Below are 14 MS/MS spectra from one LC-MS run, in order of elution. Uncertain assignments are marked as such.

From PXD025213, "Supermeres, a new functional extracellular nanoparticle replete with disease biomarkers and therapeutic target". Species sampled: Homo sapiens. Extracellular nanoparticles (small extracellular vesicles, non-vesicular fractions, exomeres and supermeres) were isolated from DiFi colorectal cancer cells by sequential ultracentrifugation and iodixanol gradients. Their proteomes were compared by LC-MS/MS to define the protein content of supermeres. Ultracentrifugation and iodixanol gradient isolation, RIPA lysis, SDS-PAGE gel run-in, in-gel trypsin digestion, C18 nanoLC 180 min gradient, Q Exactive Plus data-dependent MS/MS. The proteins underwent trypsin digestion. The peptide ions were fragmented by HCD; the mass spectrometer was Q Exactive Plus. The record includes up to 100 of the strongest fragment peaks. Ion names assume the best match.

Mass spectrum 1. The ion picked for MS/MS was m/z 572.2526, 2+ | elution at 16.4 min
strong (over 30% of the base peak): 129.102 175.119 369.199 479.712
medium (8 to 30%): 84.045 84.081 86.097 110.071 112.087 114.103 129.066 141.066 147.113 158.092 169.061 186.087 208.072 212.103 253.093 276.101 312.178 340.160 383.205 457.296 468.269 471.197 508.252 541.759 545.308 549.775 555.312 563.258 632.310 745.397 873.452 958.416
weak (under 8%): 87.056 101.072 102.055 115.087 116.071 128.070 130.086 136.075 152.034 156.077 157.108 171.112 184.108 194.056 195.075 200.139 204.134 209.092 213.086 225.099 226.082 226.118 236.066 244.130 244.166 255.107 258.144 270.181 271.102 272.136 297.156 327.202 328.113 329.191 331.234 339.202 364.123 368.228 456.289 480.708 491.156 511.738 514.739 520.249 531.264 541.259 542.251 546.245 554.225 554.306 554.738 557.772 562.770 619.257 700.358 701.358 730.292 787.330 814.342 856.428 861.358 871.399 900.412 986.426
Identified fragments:
175.119	y1
312.178	y2
369.199	y3
468.269	y4
619.257	y5
861.358	y7
958.416	y8
479.712	y8++
186.087	b2
157.108	y1-H2O
730.292	y6-NH3
471.197	y8-NH3++
169.061	b2-NH3
158.092	a2
340.160	QPN internal
491.156	PNQC(triox) internal
84.045	immonium Q-NH3
87.056	immonium N
101.072	immonium Q
110.071	immonium H
112.087	immonium R-NH3
Sequence: GQPNQC(triox)VGHR (90%)
Backbone bonds with an ion: 7 of 9; Protein match: Proprotein convertase subtilisin/kexin type 9 (PCSK9, Q8NBP7); Protein positions: 583-592; Observed mass: 1142.491 Da

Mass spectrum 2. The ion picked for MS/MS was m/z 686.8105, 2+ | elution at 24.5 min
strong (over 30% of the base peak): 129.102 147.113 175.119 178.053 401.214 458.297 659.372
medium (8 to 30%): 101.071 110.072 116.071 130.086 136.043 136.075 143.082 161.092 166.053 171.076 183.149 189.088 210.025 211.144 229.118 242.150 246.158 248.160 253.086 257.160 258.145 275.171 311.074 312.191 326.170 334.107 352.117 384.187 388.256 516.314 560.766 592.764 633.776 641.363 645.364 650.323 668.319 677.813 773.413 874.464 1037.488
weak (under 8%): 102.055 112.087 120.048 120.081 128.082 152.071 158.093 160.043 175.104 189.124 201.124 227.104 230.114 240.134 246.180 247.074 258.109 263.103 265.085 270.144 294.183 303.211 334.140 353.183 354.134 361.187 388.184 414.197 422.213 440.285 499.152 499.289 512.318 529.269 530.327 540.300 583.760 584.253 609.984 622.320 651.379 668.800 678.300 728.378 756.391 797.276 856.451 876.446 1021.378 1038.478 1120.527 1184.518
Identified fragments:
147.113	y1
275.171	y2
388.256	y3
516.314	y4
773.413	y6
874.464	y7
1037.488	y8
1184.518	y9
592.764	y9++
189.088	b2
499.152	b4
129.102	y1-H2O
130.086	y1-NH3
257.160	y2-H2O
258.145	y2-NH3
499.289	y4-NH3
756.391	y6-NH3
856.451	y7-H2O
1120.527	y9-CH4SO
560.766	y9-CH4SO++
583.760	y9-H2O++
584.253	y9-NH3++
171.076	b2-H2O
161.092	a2
678.300	prec-NH3++
101.071	immonium Q
102.055	immonium E
Sequence: STM(ox)M(diox)TQEQIQK (90%)
Backbone bonds with an ion: 8 of 10; Protein match: Unconventional myosin-VI (MYO6, Q9UM54); Protein positions: 887-897; Observed mass: 1371.606 Da

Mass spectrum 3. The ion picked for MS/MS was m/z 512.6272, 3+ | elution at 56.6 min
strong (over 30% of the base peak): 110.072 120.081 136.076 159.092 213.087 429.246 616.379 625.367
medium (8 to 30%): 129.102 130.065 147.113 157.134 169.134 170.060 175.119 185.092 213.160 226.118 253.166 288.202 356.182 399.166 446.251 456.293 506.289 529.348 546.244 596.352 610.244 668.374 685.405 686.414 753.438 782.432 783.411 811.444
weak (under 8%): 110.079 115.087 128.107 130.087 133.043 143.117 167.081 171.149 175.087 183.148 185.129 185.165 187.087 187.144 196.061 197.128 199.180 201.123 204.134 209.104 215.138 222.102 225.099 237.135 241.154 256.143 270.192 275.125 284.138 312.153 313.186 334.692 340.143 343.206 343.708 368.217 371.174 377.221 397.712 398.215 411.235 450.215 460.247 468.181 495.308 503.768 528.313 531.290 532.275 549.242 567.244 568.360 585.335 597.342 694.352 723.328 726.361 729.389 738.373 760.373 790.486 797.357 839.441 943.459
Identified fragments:
175.119	y1
288.202	y2
529.348	y5
616.379	y6
753.438	y7
377.221	y7++
270.192	b2
495.308	b4
596.352	b5
782.432	b6
460.247	b7++
503.768	b8++
532.275	b9++
368.217	y7-H2O++
253.166	b2-NH3
568.360	a5
506.289	prec-H2O+++
110.072	immonium H
159.092	immonium W
Sequence: IRPQTWHSGIALR with an M+1 precursor (99%)
Backbone bonds with an ion: 9 of 12; Protein match: Neuropilin-2 (NRP2, O60462); Protein positions: 409-421; Observed mass: 1534.860 Da (M+1 peak)

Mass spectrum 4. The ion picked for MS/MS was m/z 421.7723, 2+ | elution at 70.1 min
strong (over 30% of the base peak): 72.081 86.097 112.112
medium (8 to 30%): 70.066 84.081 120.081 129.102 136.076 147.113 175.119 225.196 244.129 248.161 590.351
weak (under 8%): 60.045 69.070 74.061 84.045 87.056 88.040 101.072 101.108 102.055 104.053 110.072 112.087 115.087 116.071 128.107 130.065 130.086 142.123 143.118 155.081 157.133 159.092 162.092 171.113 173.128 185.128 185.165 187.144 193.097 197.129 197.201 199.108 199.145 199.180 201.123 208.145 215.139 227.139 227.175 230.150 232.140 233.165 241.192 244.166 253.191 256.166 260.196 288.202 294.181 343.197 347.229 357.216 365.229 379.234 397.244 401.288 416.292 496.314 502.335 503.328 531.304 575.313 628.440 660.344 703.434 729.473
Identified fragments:
147.113	y1
248.161	y2
347.229	y3
590.351	y6
703.434	y7
253.191	b2
397.244	b4
496.314	b5
129.102	y1-H2O
130.086	y1-NH3
230.150	y2-H2O
215.139	y4-NH3++
379.234	b4-H2O
112.112	a1
225.196	a2
173.128	LS-CO internal
199.145	VV internal
201.123	LS internal
244.129	SGV internal
256.166	GVV internal
343.197	SGVV internal
357.216	LSGV internal
60.045	immonium S
72.081	immonium V
74.061	immonium T
84.081	immonium K-NH3
86.097	immonium L/I
101.108	immonium K
Sequence: (+26)-ILSGVVTK (90%)
Backbone bonds with an ion: 6 of 7; Protein match: Small ribosomal subunit protein uS17 (RPS11, P62280); Protein positions: 72-79; Observed mass: 841.530 Da

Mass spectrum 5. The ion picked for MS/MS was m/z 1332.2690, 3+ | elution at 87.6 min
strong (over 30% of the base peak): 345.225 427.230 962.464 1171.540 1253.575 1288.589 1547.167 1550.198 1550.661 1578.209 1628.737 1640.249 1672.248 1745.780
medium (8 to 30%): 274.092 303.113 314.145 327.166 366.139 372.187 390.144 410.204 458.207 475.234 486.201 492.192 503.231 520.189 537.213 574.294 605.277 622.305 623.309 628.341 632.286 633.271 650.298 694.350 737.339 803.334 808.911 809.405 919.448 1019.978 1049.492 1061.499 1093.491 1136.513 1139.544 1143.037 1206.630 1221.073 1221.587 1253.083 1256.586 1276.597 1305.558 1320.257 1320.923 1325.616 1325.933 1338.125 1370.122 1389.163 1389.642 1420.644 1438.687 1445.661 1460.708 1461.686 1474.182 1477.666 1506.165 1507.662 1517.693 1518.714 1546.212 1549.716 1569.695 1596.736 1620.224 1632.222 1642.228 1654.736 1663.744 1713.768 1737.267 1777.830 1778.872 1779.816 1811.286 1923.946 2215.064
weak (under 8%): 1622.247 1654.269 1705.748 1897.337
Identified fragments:
345.225	y3
623.309	y5
694.350	y6
1049.492	y9
1136.513	y10
1460.708	y13
808.911	y14++
1923.946	y17
962.464	y17++
1019.978	y18++
1093.491	y19++
1143.037	y20++
1171.540	y21++
1253.083	y22++
1288.589	y23++
1370.122	y24++
1420.644	y25++
1477.666	y26++
1506.165	y27++
1549.716	y28++
1578.209	y29++
1628.737	y30++
1672.248	y31++
1745.780	y32++
1811.286	y33++
372.187	b4
503.231	b5
650.298	b6
737.339	b7
1061.499	y19-CH4SO++
1139.544	y21-CH4SO++
1221.073	y22-CH4SO++
1256.586	y23-CH4SO++
1338.125	y24-CH4SO++
1445.661	y26-CH4SO++
1474.182	y27-CH4SO++
1517.693	y28-CH4SO++
1546.212	y29-CH4SO++
1569.695	y29-NH3++
1596.736	y30-CH4SO++
1620.224	y30-NH3++
1640.249	y31-CH4SO++
1663.744	y31-NH3++
1737.267	y32-NH3++
486.201	b5-NH3
632.286	b6-H2O
633.271	b6-NH3
475.234	a5
622.305	a6
1325.616	prec-H2O+++
1325.933	prec-NH3+++
303.113	GNM internal
390.144	SGNM internal
1253.575	y22++ iso1
Sequence: LSGNMFSTGSGNTYAYGVM(ox)DSGYRPNLSPEEAYDLGR with an M+2 precursor (99%)
Backbone bonds with an ion: 24 of 36; Protein match: Proteasome subunit beta type-8 (PSMB8, P28062); Protein positions: 193-229; Observed mass: 3993.785 Da (M+2 peak)

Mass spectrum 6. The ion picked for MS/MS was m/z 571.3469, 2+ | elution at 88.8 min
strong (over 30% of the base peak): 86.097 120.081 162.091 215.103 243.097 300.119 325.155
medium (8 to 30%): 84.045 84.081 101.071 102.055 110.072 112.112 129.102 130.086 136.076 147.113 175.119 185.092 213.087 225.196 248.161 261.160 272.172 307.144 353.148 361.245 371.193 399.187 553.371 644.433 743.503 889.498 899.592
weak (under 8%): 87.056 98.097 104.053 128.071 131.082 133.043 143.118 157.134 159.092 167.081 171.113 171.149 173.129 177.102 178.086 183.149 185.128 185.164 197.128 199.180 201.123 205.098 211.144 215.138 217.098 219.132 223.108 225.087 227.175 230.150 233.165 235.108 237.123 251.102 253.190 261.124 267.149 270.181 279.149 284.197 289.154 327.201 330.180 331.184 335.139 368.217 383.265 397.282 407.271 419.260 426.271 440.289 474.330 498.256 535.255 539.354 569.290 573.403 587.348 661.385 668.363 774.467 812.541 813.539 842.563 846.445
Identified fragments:
147.113	y1
248.161	y2
361.245	y3
474.330	y4
573.403	y5
644.433	y6
743.503	y7
842.563	y8
899.592	y9
243.097	b2
300.119	b3
399.187	b4
498.256	b5
569.290	b6
668.363	b7
129.102	y1-H2O
130.086	y1-NH3
230.150	y2-H2O
225.087	b2-H2O
215.103	a2
371.193	a4
270.181	VVA internal
284.197	AVL internal
327.201	GVVA internal
383.265	VAVL internal
397.282	AVLL internal
84.045	immonium E-H2O
84.081	immonium K-NH3
86.097	immonium L/I
102.055	immonium E
Sequence: (+26)-SEGVVAVLLTK (85%)
Backbone bonds with an ion: 9 of 10; Protein match: Fatty acid synthase (FASN, P49327); Protein positions: 225-235; Observed mass: 1140.679 Da

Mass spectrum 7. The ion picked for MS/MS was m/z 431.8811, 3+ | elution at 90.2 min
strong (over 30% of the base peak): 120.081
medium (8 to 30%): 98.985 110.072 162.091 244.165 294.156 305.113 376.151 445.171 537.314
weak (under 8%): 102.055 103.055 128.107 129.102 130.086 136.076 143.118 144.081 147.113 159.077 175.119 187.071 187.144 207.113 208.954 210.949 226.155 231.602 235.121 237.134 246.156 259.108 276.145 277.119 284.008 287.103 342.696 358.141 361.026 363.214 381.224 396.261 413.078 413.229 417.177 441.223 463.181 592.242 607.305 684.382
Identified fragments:
147.113	y1
244.165	y2
381.224	y3
537.314	y5
684.382	y6
342.696	y6++
305.113	b2
376.151	b3
463.181	b4
129.102	y1-H2O
130.086	y1-NH3
226.155	y2-H2O
363.214	y3-H2O
287.103	b2-H2O
358.141	b3-H2O
445.171	b4-H2O
592.242	b5-H2O
162.091	a1
277.119	a2
159.077	AS internal
187.071	DA internal
235.121	HP internal
237.134	VH internal
294.156	GVH internal
441.223	FGVH internal
110.072	immonium H
120.081	immonium F
Sequence: (ac)-FDASFFGVHPK (90%)
Backbone bonds with an ion: 8 of 10; Protein match: Fatty acid synthase (FASN, P49327); Protein positions: 60-70; Observed mass: 1292.621 Da

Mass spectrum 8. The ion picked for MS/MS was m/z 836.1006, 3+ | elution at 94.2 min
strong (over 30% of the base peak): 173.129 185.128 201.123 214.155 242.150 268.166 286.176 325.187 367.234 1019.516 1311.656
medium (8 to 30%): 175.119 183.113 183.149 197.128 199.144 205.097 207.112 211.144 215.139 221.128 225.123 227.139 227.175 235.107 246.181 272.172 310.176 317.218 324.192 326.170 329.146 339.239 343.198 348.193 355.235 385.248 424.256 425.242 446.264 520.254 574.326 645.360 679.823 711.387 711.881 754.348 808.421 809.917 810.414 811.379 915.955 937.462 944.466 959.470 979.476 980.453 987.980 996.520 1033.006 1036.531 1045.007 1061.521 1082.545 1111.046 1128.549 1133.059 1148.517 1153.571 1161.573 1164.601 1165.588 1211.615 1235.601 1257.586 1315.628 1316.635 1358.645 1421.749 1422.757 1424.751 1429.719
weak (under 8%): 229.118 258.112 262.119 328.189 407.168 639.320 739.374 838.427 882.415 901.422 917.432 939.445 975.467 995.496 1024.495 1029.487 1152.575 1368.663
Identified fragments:
246.181	y2
317.218	y3
446.264	y4
574.326	y5
645.360	y6
808.421	y7
937.462	y8
1036.531	y9
1164.601	y10
1311.656	y11
1424.751	y12
809.917	y13++
838.427	y14++
944.466	y16++
987.980	y17++
1061.521	y18++
1111.046	y19++
1161.573	y20++
185.128	b2
286.176	b3
385.248	b4
1019.516	y9-NH3
979.476	y17-NH3++
1152.575	y20-H2O++
268.166	b3-H2O
367.234	b4-H2O
329.146	AQE internal
348.193	TVF internal
810.414	y13++ iso1
Sequence: AITVFSPDGH(cam)LFQVEYAQEAVK (85%)
Backbone bonds with an ion: 18 of 21; Observed mass: 2505.280 Da

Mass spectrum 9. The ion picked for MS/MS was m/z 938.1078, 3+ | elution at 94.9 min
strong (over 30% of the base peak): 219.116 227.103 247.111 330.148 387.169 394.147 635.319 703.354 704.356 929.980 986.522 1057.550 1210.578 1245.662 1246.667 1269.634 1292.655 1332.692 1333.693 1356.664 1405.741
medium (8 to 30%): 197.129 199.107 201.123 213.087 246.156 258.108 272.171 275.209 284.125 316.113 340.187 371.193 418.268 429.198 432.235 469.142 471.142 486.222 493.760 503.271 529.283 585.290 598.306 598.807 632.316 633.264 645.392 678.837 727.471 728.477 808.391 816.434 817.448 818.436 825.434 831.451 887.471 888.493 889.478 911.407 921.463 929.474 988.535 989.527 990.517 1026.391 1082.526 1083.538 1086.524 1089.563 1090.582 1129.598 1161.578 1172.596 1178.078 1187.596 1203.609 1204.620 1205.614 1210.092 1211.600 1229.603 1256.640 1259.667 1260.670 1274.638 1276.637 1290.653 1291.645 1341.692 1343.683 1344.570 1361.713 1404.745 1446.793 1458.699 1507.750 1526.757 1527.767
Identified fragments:
275.209	y2
645.392	y6
889.478	y8
986.522	y9
493.760	y9++
1057.550	y10
529.283	y10++
1172.596	y11
1269.634	y12
635.319	y12++
1356.664	y13
678.837	y13++
1526.757	y15
1210.092	y22++
394.147	b3
1026.391	b8
1178.078	y22-CH4SO++
258.108	EAG internal
284.125	PDA internal
316.113	DEA internal
371.193	EAGI internal
633.264	PSWFD internal
1527.767	y15 iso1
Sequence: MVM(diox)PSWFDLM(ox)GLSPDAPEDEAGIKK (30%); M(diox)VMPSWFDLM(ox)GLSPDAPEDEAGIKK (10%)
Localization is not certain.
Observed mass: 2811.302 Da

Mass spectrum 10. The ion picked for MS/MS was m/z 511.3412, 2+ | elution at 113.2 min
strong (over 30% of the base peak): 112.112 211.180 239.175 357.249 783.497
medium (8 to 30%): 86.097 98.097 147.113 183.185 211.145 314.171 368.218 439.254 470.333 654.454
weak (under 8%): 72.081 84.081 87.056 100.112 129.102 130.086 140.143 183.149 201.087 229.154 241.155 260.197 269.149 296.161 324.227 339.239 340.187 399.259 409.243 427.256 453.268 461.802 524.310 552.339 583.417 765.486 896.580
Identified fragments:
147.113	y1
260.197	y2
357.249	y3
470.333	y4
583.417	y5
654.454	y6
783.497	y7
896.580	y8
239.175	b2
368.218	b3
439.254	b4
552.339	b5
129.102	y1-H2O
130.086	y1-NH3
339.239	y3-H2O
765.486	y7-H2O
98.097	a1
211.180	a2
183.149	LP-CO internal
201.087	EA internal
211.145	LP internal
296.161	LEA-H2O internal
314.171	LEA internal
324.227	LLP internal
427.256	LEAL internal
72.081	immonium V
84.081	immonium K-NH3
86.097	immonium L/I
Sequence: (+26)-VLEALLPLK (90%)
Backbone bonds with an ion: 8 of 8; Protein match: Fatty acid synthase (FASN, P49327); Protein positions: 2383-2391; Observed mass: 1020.668 Da

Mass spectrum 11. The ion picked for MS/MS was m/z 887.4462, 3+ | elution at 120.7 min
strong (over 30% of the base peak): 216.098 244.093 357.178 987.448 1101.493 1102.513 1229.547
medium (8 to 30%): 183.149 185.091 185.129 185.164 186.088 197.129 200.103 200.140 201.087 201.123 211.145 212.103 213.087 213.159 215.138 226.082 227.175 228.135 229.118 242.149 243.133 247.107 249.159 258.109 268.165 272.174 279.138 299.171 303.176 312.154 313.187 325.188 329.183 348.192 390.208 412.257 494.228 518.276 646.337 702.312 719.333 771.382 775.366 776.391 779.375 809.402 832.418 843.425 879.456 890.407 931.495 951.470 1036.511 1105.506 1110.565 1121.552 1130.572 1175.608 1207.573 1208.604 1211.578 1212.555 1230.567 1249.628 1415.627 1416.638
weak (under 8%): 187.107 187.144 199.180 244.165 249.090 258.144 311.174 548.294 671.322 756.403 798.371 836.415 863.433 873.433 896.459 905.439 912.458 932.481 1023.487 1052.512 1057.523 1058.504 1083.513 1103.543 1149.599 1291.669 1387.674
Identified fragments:
303.176	y2
390.208	y3
518.276	y4
646.337	y5
775.366	y6
890.407	y7
987.448	y8
494.228	y8++
1101.493	y9
1229.547	y10
1415.627	y11
244.093	b2
357.178	b3
719.333	b6
832.418	b7
931.495	b8
1130.572	b10
905.439	y15-NH3++
226.082	b2-H2O
702.312	b6-NH3
216.098	a2
329.183	a3
299.171	VAQ internal
313.187	AQL internal
348.192	LFS internal
412.257	QLVA internal
1416.638	y11 iso1
Sequence: NELFSQLVAQLWQNPDEQQSQR with an M+2 precursor (99%)
Backbone bonds with an ion: 16 of 21; Protein match: Unconventional myosin-XVB (MYO15B, Q96JP2); Protein positions: 1611-1632; Observed mass: 2659.317 Da (M+2 peak)

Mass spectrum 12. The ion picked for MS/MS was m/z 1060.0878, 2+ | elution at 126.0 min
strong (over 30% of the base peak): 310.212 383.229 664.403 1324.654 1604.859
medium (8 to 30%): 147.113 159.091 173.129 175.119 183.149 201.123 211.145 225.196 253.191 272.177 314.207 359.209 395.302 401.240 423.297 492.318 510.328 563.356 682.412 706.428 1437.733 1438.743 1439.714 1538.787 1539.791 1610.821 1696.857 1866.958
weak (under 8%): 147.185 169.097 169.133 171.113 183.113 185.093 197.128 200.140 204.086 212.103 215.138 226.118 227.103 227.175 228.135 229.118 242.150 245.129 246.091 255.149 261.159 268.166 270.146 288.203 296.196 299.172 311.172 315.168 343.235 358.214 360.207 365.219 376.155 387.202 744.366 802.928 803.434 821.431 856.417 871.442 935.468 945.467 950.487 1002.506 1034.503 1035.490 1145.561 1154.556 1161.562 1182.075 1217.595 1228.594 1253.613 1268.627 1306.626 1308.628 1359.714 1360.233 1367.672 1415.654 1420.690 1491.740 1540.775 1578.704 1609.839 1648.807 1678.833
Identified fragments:
175.119	y1
288.203	y2
706.428	y6
950.487	y8
1324.654	y11
1437.733	y12
1538.787	y13
1696.857	y15
1866.958	y17
253.191	b2
310.212	b3
423.297	b4
510.328	b5
682.412	b7
803.434	y7-H2O
1678.833	y15-H2O
492.318	b5-H2O
563.356	b6-H2O
664.403	b7-H2O
225.196	a2
395.302	a4
171.113	IG internal
173.129	LS-CO internal
183.113	LS-H2O internal
183.149	LP-CO internal
197.128	TL-H2O internal
201.123	LS internal
211.145	LP internal
212.103	PN internal
215.138	TL internal
261.159	FL internal
383.229	ATLP internal
1438.743	y12 iso1
1539.791	y13 iso1
Sequence: (+26)-LIGLSATLPNYEDVATFLR (90%)
Backbone bonds with an ion: 11 of 18; Protein match: U5 small nuclear ribonucleoprotein 200 kDa helicase (SNRNP200, O75643); Protein positions: 648-666; Observed mass: 2118.161 Da

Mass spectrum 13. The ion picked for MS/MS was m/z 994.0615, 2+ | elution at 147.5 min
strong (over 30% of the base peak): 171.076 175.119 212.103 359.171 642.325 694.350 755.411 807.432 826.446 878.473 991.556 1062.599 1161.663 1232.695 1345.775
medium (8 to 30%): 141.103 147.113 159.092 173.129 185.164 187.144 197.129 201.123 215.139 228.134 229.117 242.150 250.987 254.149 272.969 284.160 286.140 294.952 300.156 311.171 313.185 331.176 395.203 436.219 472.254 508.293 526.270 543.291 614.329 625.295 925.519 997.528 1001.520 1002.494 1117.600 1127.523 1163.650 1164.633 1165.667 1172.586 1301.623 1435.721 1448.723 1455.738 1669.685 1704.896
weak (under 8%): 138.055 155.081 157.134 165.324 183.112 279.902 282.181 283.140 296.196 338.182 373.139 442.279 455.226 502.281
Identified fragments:
175.119	y1
338.182	y2
395.203	y3
508.293	y4
694.350	y6
807.432	y7
878.473	y8
991.556	y9
1062.599	y10
1161.663	y11
1232.695	y12
1345.775	y13
171.076	b2
284.160	b3
642.325	b6
755.411	b7
826.446	b8
925.519	b9
625.295	b6-NH3
1163.650	b12-NH3
614.329	a6
212.103	PN internal
242.150	AVA internal
300.156	LGE internal
359.171	PNF internal
472.254	LPNF internal
543.291	PNFLA internal
Sequence: (+26)-SGLPNFLAVALALGELGYR (75%)
Observed mass: 1986.108 Da

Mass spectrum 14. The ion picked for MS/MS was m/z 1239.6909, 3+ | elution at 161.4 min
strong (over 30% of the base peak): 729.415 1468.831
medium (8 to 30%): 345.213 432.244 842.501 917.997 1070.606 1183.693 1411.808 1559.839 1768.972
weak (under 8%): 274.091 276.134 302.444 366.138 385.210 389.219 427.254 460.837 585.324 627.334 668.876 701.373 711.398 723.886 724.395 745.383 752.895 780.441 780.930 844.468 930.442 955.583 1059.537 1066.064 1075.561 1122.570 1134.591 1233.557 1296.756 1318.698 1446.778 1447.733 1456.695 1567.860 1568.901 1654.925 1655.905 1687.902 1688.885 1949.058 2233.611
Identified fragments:
345.213	y3
432.244	y4
729.415	y7
842.501	y8
955.583	y9
1070.606	y10
1183.693	y11
1296.756	y12
1411.808	y13
1468.831	y14
1654.925	y16
1768.972	y17
427.254	b4
585.324	b6
1318.698	b12
1446.778	b13
723.886	b13++
1559.839	b14
780.441	b14++
1687.902	b15
844.468	b15++
917.997	b16++
711.398	y7-H2O
1066.064	b19-H2O++
276.134	FQ internal
385.210	VGDL internal
389.219	LFQ internal
Sequence: AILEGTKPM(ox)TLFQIQFLNSVGDLLDLIPSLSPTK with an M+1 precursor (90%)
Backbone bonds with an ion: 19 of 33; Protein match: Phospholipase B-like 1 (PLBD1, Q6P4A8); Protein positions: 180-213; Observed mass: 3716.051 Da (M+1 peak)